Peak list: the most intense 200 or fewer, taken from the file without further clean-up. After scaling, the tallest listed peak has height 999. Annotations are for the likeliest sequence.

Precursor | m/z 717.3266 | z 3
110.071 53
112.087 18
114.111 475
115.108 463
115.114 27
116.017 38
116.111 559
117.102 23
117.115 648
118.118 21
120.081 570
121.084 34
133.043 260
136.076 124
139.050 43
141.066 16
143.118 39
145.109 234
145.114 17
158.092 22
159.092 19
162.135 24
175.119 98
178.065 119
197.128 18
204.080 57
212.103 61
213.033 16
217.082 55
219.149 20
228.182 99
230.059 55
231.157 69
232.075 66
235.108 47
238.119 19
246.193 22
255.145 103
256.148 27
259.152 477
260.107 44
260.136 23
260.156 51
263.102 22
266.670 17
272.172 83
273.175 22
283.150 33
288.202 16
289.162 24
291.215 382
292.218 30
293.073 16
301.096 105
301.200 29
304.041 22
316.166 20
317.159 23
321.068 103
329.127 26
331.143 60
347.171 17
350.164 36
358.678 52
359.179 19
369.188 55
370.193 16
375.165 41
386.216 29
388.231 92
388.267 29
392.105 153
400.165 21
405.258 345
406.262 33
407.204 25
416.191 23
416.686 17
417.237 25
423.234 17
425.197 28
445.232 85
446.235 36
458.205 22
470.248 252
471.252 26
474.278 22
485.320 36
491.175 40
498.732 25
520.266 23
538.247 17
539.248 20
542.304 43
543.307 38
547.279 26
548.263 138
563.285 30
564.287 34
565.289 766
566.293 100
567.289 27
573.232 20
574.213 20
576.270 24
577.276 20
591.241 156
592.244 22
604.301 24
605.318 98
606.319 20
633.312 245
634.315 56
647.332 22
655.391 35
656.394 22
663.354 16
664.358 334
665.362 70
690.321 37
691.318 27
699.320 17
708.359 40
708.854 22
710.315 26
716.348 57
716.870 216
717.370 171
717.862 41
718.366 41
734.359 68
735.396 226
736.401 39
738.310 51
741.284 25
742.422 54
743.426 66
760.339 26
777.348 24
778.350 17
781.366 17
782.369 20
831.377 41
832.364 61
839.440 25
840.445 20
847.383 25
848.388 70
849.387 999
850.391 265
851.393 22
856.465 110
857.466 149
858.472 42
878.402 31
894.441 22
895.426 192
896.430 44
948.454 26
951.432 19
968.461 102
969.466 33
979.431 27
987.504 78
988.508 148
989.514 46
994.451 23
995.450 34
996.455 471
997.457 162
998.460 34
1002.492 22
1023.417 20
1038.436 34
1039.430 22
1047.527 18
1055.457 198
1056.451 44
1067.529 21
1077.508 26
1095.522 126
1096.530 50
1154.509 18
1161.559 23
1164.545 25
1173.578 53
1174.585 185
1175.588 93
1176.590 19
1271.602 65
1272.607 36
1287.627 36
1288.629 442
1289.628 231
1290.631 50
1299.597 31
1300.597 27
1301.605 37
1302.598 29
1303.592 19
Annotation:
| m/z | ion |
|---|---|
| 291.22 | y1 +K[+144.1021] |
| 405.26 | y2 +N |
| 565.29 | y3 +C[+57.0215] |
| 283.15 | y3^2 |
| 664.36 | y4 +V |
| 735.40 | y5 +A |
| 895.43 | y6 +C[+57.0215] |
| 1055.46 | y7 +C[+57.0215] |
| 1301.61 | y9 +FV |
| 259.15 | b1 +[+144.1021]-N |
| 470.25 | b3 +PN |
| 633.31 | b4 +Y |
| 734.36 | b5 +T |
| 849.39 | b6 +D |
| 996.46 | b7 +F |
| 1095.52 | b8 +V |
| 388.23 | y2-NH3 |
| 547.28 | y3-H2O |
| 548.26 | y3-NH3 |
| 647.33 | y4-NH3 |
| 878.40 | y6-NH3 |
| 1038.44 | y7-NH3 |
| 831.38 | b6-H2O |
| 832.36 | b6-NH3 |
| 979.43 | b7-NH3 |
| 1077.51 | b8-H2O |
| 231.16 | a1 |
| 605.32 | a4 |
| 968.46 | a7 |
| 1067.53 | a8 |
| 204.08 | C[+57.0215]A-CO internal |
| 212.10 | PN internal |
| 217.08 | TD internal |
| 232.08 | C[+57.0215]A internal |
| 235.11 | DF-CO internal |
| 260.11 | VC[+57.0215] internal |
| 263.10 | DF internal |
| 293.07 | C[+57.0215]C[+57.0215]-CO internal |
| 321.07 | C[+57.0215]C[+57.0215] internal |
| 331.14 | C[+57.0215]AV internal |
| 375.17 | PNY internal |
| 392.11 | C[+57.0215]C[+57.0215]A internal |
| 491.18 | VC[+57.0215]C[+57.0215]A internal |
| 591.24 | PNYTD internal |
| 738.31 | PNYTDF internal |
| 120.08 | imm F |
| 133.04 | imm C(cam) |
| 136.08 | imm Y |
| 145.11 | intact tag |
| 114.11 | reporter |
| 115.11 | reporter |
| 115.11 | reporter |
| 116.11 | reporter |
| 117.10 | reporter |
| 117.12 | reporter |
| 118.12 | reporter isotope |
| 121.08 | imm F isotope |
| 260.16 | b1 isotope |
| 292.22 | y1 isotope |
| 406.26 | y2 isotope |
| 471.25 | b3 isotope |
| 566.29 | y3 isotope |
| 592.24 | PNYTD internal isotope |
| 606.32 | a4 isotope |
| 634.32 | b4 isotope |
| 665.36 | y4 isotope |
| 736.40 | y5 isotope |
| 850.39 | b6 isotope |
| 851.39 | b6 2nd isotope |
| 896.43 | y6 isotope |
| 969.47 | a7 isotope |
| 997.46 | b7 isotope |
| 998.46 | b7 2nd isotope |
| 1056.45 | y7 isotope |
| 1096.53 | b8 isotope |
| 1302.60 | y9 isotope |
| 1303.59 | y9 2nd isotope |
Proposed sequence: [+144.1021]-NPNYTDFVC[+57.0215]C[+57.0215]AVC[+57.0215]NK[+144.1021]
ID confidence: 0.99
Runners-up: none found
Formula: C85[13C]6H140N24[15N]2O28S3; Calculated mass: 2148.9635 Da; Precursor mass error: -2.5 ppm; Share of listed intensity explained: 67%; Cleavages seen: 13 of 14; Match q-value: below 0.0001; Taxon: Mus musculus; Neutral mass: 2148.958 Da; Order taken from the database: P2-N3

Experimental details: Sample source (organism): Mus musculus. Sample details: material: sperm; itraq mix: Cmtm4 knockout and wild type. The protein sample was treated with trypsin for digestion. Source instrument: Q Exactive.